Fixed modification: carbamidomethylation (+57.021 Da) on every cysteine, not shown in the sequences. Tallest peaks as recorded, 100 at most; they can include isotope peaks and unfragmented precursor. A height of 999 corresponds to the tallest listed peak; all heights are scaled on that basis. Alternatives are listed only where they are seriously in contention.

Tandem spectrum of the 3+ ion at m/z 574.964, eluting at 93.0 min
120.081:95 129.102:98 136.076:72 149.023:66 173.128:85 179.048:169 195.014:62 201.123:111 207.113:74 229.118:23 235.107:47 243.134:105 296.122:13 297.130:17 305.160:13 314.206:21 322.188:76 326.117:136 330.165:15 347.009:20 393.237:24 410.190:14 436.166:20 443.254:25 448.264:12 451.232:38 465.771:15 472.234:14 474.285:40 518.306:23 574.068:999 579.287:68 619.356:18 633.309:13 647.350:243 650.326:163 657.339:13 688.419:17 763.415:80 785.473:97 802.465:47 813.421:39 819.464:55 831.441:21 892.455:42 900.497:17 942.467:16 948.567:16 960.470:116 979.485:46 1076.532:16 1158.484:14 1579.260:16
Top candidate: RVVYEPSELAQEFR
Reliability: 0.99
Other candidates: none close
Modified residues: none; Formula: C77H119N21O24; Calculated mass: 1721.8737 Da; Share of listed intensity explained: 36%; Bond coverage: 9 of 13; Source protein: NADH dehydrogenase [ubiquinone] iron-sulfur protein 3, mitochondrial (nuo-2, Q86NC2); Residues the ladder does not order: R1-Y4, F13-R14
Fragment matches: 647.350 [b5]; 650.326 [y5]; 960.470 [b8]; 243.134 [int. EL]; 120.081 [b2-NH3++]; 763.415 [y6]; 322.188 [y2]; 136.076 [immonium Y]; 579.287 [y4]; 979.485 [y8]; 892.455 [y7]; 813.421 [b7-H2O]; 451.232 [y3]; 518.306 [b4]; 831.441 [b7]; 619.356 [a5]; 1076.532 [y9]; 942.467 [b8-H2O]; 330.165 [int. SEL]; 472.234 [b8-NH3++]; 305.160 [y2-NH3]; 633.309 [y5-NH3]

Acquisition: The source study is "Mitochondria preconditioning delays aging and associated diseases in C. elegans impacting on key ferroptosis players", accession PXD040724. The sample comes from Caenorhabditis elegans. Conditions of this sample: material: whole worms; extract: tryptic digest of worm lysate. enzyme=trypsin. MS used: Q Exactive.